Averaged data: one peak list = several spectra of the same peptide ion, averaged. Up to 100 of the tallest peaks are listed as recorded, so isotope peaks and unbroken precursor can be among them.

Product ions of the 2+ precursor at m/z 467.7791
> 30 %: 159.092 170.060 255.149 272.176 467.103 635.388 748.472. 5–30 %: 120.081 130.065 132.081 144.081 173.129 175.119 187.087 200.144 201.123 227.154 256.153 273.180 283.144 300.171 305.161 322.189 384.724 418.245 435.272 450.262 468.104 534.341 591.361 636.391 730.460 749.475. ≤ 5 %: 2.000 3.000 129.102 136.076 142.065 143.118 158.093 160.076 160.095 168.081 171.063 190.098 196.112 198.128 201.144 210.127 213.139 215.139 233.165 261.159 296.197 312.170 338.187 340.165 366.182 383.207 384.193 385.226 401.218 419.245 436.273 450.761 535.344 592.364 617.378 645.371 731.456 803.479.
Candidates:
#1 WLTVIFR - high, 99%
Modifications: none
Elemental formula: C47H71N11O9
Theoretical neutral mass: 933.5436 Da
Bonds covered: 6 of 6
Order not fixed by the main ion series: none
Annotated peaks: y5 635.388; imm. W 159.092; a2 272.176; y6 748.472; y5+i 636.391; y4 534.341; y1 175.119; y3 435.272; y2-NH3 305.161; y6+i 749.475; imm. F 120.081; y3-NH3 418.245; internal TV 201.123; y2 322.189; b2 300.171; y6-H2O 730.460; internal TV-CO 173.129; a2+i 273.180; y1-NH3 158.093; y4+i 535.344; internal IF 261.159; internal IF-CO 233.165; imm. W+i 160.095; y6-H2O+i 731.456; y3+i 436.273; b3 401.218; y5-H2O 617.378; y3-NH3+i 419.245; internal LT 215.139; b3-H2O 383.207

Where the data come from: Species: Escherichia coli. Fragmentation was done with HCD.